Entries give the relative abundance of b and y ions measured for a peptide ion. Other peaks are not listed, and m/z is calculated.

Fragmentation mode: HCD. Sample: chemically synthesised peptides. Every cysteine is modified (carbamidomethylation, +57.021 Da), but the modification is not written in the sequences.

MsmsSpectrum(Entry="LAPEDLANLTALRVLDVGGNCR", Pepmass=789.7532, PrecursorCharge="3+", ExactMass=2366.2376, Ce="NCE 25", x=np.array([185.128, 662.304, 665.356, 715.880, 772.422, 777.331, 829.444, 864.962, 921.504, 979.018, 1043.539, 1092.066]), rel_int=np.array([231, 154, 77, 231, 154, 77, 384, 461, 231, 461, 231, 999]), label=["b2", "y6", "y12++", "y13++", "y14++", "y7", "y15++", "y16++", "y17++", "y18++", "y19++", "y20++"])

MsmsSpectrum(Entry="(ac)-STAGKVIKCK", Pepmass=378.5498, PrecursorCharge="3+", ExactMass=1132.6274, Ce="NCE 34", x=np.array([147.113, 218.123, 231.098, 274.665, 302.135, 307.143, 324.199, 359.156, 388.247, 416.757, 435.238, 452.276, 502.800, 548.323, 586.320, 647.391, 832.507]), rel_int=np.array([140, 10, 20, 50, 20, 999, 50, 10, 120, 470, 470, 480, 100, 350, 20, 320, 70]), label=["y1", "y3++", "b2", "y4++", "b3", "y2", "y5++", "b4", "y6++", "y7++", "y3", "y8++", "y9++", "y4", "b6", "y5", "y7"])

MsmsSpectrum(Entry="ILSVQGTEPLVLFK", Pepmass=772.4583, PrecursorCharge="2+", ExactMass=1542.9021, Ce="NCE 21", x=np.array([147.113, 227.175, 294.181, 314.207, 407.265, 413.276, 506.334, 541.334, 566.324, 598.356, 615.858, 659.374, 699.404, 715.916, 716.471, 828.446, 845.513, 946.561, 1003.582, 1038.583, 1131.641, 1137.651, 1230.709, 1250.735, 1317.741, 1397.804]), rel_int=np.array([90, 380, 230, 250, 350, 160, 50, 360, 270, 60, 170, 380, 50, 130, 300, 90, 170, 190, 999, 30, 669, 110, 100, 50, 330, 20]), label=["y1", "b2", "y2", "b3", "y3", "b4", "y4", "b5", "y10++", "b6", "y11++", "y12++", "b7", "y13++", "y6", "b8", "y7", "y8", "y9", "b10", "y10", "b11", "y11", "b12", "y12", "b13"])

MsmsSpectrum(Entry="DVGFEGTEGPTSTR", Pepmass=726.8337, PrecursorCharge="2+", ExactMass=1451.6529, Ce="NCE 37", x=np.array([175.119, 215.103, 272.124, 276.167, 363.199, 419.193, 464.246, 548.235, 561.299, 618.321, 747.363, 848.411, 905.432, 1034.475, 1181.543, 1238.565]), rel_int=np.array([150, 539, 519, 70, 110, 40, 30, 10, 230, 949, 320, 200, 999, 619, 70, 280]), label=["y1", "b2", "b3", "y2", "y3", "b4", "y4", "b5", "y5", "y6", "y7", "y8", "y9", "y10", "y11", "y12"])

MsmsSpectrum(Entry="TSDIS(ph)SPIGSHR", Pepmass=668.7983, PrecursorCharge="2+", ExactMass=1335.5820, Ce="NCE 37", x=np.array([175.119, 189.087, 304.114, 312.178, 333.688, 399.210, 456.231, 569.315, 666.368, 753.400, 920.399]), rel_int=np.array([320, 150, 300, 60, 80, 70, 410, 180, 999, 270, 40]), label=["y1", "b2", "b3", "y2", "y6++", "y3", "y4", "y5", "y6", "y7", "y8"])

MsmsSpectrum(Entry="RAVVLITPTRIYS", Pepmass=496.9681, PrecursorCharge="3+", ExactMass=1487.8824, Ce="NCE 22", x=np.array([106.050, 269.113, 270.187, 326.729, 368.703, 377.253, 419.227, 426.282, 538.298, 539.366, 554.353, 610.896, 639.346, 652.450, 692.427, 736.399, 753.498, 837.446, 950.531]), rel_int=np.array([40, 30, 60, 170, 719, 539, 330, 160, 10, 779, 20, 90, 50, 659, 80, 999, 190, 260, 30]), label=["y1", "y2", "b5++", "b6++", "y6++", "b7++", "y7++", "b4", "y4", "b5", "b10++", "b11++", "y5", "b6", "b12++", "y6", "b7", "y7", "y8"])

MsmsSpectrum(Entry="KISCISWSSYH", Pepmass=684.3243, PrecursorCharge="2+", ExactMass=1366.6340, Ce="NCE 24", x=np.array([156.077, 242.186, 319.140, 329.218, 406.172, 489.249, 493.204, 602.333, 679.283, 689.365, 766.315, 875.444, 879.400, 962.476, 1039.430, 1049.508, 1126.462, 1212.572, 1239.546]), rel_int=np.array([999, 150, 190, 50, 110, 30, 210, 150, 150, 60, 350, 80, 110, 40, 100, 80, 809, 340, 200]), label=["y1", "b2", "y2", "b3", "y3", "b4", "y4", "b5", "y5", "b6", "y6", "b7", "y7", "b8", "y8", "b9", "y9", "b10", "y10"])

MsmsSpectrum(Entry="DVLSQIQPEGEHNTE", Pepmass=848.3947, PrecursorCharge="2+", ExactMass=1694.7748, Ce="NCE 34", x=np.array([148.060, 215.103, 249.108, 328.187, 415.219, 500.210, 543.277, 656.361, 686.274, 784.420, 815.317, 912.369, 1040.428, 1153.512, 1368.603]), rel_int=np.array([110, 689, 100, 440, 160, 260, 140, 100, 200, 40, 40, 999, 50, 120, 70]), label=["y1", "b2", "y2", "b3", "b4", "y4", "b5", "b6", "y6", "b7", "y7", "y8", "y9", "y10", "y12"])

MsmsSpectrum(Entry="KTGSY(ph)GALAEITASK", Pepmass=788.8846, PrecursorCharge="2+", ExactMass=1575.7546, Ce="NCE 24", x=np.array([147.113, 230.150, 234.145, 287.171, 305.182, 406.230, 519.314, 529.731, 586.273, 617.233, 636.797, 645.802, 648.356, 672.316, 674.313, 715.832, 719.393, 724.837, 745.292, 832.477, 858.376, 903.515, 929.413, 960.536, 1058.455, 1171.539, 1203.566, 1272.587, 1290.598, 1343.624, 1347.619, 1430.656, 1448.667]), rel_int=np.array([110, 390, 300, 30, 170, 280, 220, 40, 30, 30, 90, 20, 150, 20, 140, 190, 230, 999, 80, 140, 140, 30, 90, 80, 200, 230, 70, 90, 70, 140, 480, 140, 230]), label=["y1", "b2", "y2", "b3", "y3", "y4", "y5", "b10++", "b11++", "b5", "b12++", "y12++", "y6", "b13++", "y13++", "b14++", "y7", "y14++", "b7", "y8", "b8", "y9", "b9", "y10", "b10", "b11", "y11", "b12", "y12", "b13", "y13", "b14", "y14"])

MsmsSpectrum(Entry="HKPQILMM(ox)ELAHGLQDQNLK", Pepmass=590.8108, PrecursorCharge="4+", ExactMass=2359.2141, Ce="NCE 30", x=np.array([147.113, 260.197, 266.161, 302.682, 359.224, 424.744, 482.585, 491.272, 501.592, 502.298, 526.778, 548.601, 562.783, 586.296, 604.357, 617.325, 618.838, 619.325, 620.315, 654.844, 683.360, 717.441, 723.373, 745.384, 756.877, 822.398, 858.468, 878.940, 915.489, 1052.548, 1123.585]), rel_int=np.array([244, 49, 195, 390, 195, 171, 73, 146, 195, 171, 244, 171, 171, 73, 317, 195, 219, 146, 146, 49, 171, 49, 49, 171, 634, 999, 73, 390, 487, 195, 122]), label=["y1", "y2", "b2", "b5++", "b6++", "b7++", "b12+++", "b4", "b13+++", "y4", "y9++", "y14+++", "b9++", "y15+++", "b5", "y5", "y11++", "b10++", "b16+++", "b11++", "y12++", "b6", "b12++", "y6", "y13++", "y14++", "y7", "y15++", "y8", "y9", "y10"])

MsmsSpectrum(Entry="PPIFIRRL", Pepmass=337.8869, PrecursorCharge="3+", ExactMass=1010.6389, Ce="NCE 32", x=np.array([279.198, 288.203, 352.732, 409.274, 444.304, 455.265, 457.800, 557.388, 704.457, 817.541]), rel_int=np.array([20, 60, 300, 230, 40, 20, 999, 10, 120, 50]), label=["y4++", "y2", "y5++", "y6++", "y3", "b4", "y7++", "y4", "y5", "y6"])

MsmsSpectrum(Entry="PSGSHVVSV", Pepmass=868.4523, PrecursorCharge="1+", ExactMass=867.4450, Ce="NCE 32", x=np.array([329.146, 466.204, 540.314, 565.273, 664.341, 684.367, 751.373]), rel_int=np.array([50, 689, 60, 999, 410, 30, 120]), label=["b4", "b5", "y5", "b6", "b7", "y7", "b8"])

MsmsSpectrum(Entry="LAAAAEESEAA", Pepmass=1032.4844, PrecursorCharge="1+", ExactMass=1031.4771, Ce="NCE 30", x=np.array([161.092, 185.128, 256.166, 327.203, 398.240, 527.282, 656.325, 743.357, 872.400]), rel_int=np.array([60, 270, 999, 869, 689, 659, 490, 200, 220]), label=["y2", "b2", "b3", "b4", "b5", "b6", "b7", "b8", "b9"])

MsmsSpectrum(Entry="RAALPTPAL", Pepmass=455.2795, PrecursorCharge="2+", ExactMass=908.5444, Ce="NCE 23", x=np.array([132.102, 203.139, 300.192, 305.687, 354.214, 389.732, 412.267, 498.292, 610.367, 611.376, 778.457]), rel_int=np.array([70, 20, 629, 30, 70, 80, 110, 30, 999, 260, 180]), label=["y1", "y2", "y3", "b6++", "b7++", "b8++", "b4", "y5", "b6", "y6", "b8"])